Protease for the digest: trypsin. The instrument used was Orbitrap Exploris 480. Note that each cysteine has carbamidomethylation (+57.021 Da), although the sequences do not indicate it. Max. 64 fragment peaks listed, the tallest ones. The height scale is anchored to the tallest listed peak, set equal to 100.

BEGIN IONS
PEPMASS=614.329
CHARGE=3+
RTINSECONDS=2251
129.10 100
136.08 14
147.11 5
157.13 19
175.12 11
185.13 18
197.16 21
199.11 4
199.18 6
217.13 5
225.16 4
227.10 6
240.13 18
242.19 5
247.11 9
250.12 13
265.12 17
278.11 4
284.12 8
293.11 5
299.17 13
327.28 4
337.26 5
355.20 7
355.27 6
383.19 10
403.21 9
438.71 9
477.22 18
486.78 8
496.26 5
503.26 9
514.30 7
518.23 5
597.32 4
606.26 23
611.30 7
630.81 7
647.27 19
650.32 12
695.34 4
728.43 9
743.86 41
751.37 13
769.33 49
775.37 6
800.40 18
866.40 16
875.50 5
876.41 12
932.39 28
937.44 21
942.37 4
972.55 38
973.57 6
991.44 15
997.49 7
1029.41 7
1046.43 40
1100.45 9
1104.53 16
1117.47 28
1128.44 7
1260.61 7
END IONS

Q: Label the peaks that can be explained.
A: y1+ at 175.12 | b2-NH3+ at 225.16 | b2+ at 242.19 | internal-PEG at 284.12 | a3+ at 327.28 | b3-H2O+ at 337.26 | b3+ at 355.27 | internal-PEGV at 383.19 | y3+ at 403.21 | y7++ at 438.71 | y4+ at 518.23 | internal-PEGVLD at 611.30 | y11++ at 630.81 | y5+ at 647.27 | y12++ at 695.34 | y13++ at 743.86 | y6+ at 775.37 | y14++ at 800.40 | y7+ at 876.41 | y8+ at 991.44 | y9+ at 1104.53 | y11+ at 1260.61

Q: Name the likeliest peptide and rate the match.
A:
#1 KILPEGVLDTKEDNNR, probability 99%

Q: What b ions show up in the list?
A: b2 and b3.

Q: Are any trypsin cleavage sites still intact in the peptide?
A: 2 missed: after K1 and K11.